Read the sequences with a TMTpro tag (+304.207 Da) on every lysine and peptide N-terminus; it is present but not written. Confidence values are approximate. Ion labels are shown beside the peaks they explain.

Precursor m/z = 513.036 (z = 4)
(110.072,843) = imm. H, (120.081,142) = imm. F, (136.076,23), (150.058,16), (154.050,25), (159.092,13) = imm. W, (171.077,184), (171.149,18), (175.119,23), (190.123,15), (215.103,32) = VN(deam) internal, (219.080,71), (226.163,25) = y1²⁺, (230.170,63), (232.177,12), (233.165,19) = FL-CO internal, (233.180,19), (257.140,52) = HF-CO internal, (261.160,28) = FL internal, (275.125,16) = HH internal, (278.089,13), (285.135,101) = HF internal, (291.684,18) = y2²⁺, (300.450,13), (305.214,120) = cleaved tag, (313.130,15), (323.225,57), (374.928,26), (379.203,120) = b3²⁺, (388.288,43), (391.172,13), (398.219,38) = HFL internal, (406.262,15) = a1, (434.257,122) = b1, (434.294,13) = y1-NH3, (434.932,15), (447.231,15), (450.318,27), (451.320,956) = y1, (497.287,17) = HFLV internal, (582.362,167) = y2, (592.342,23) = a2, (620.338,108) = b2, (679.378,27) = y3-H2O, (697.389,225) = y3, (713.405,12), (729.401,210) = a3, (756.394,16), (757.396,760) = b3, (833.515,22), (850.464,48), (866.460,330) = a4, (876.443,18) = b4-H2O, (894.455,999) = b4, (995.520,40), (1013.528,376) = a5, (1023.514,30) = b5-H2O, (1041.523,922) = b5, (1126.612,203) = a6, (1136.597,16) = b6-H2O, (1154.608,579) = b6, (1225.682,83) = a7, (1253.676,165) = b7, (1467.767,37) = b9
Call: EWHHFLVVN(deam)MK - 99%
Modified residues: deamidation on N9; Matched intensity: 90%; Bonds covered: 10 of 10; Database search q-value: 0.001; Protein match: Phosphatidylethanolamine-binding protein 1 (PEBP1, P30086); Position in protein: 83-93; Taxon: Homo sapiens

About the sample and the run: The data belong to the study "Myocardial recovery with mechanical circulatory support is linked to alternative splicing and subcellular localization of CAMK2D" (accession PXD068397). Organism of origin: Homo sapiens. Proteins were cut into peptides with trypsin. Which instrument? Q Exactive HF-X. Fragments with a clear isotope pattern were recalculated as singly charged ions.